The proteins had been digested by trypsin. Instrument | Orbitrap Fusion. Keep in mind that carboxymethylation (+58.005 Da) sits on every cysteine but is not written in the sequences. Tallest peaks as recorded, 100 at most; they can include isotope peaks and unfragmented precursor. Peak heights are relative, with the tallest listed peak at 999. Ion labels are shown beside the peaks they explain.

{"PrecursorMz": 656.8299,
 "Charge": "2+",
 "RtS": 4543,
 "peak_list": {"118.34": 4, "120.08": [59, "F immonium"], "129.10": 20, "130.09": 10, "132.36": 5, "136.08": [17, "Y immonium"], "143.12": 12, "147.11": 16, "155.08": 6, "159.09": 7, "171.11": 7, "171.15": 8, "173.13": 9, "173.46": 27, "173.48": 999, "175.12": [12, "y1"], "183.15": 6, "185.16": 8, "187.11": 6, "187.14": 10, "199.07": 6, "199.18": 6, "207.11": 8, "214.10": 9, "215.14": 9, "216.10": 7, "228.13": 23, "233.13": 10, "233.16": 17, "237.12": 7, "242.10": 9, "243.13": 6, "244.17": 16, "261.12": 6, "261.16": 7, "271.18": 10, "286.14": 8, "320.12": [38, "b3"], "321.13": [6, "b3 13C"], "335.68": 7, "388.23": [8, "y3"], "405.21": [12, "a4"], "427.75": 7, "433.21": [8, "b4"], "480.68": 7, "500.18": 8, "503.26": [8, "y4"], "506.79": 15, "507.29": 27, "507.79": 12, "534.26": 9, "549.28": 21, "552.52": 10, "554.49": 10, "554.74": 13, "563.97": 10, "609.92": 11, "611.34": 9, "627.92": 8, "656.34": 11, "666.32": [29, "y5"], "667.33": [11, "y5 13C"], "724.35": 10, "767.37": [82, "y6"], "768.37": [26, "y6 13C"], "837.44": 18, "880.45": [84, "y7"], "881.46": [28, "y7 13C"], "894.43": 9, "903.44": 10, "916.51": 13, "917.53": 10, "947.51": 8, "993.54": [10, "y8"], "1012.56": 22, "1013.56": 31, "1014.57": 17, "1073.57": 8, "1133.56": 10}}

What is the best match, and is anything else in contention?
* GDFIITYDVNR	confident, 99%

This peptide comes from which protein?
Inter-alpha-trypsin inhibitor heavy chain H3 (ITIH3, A0A8D1VC03), residues 246 to 256 (shared; other genes: 7).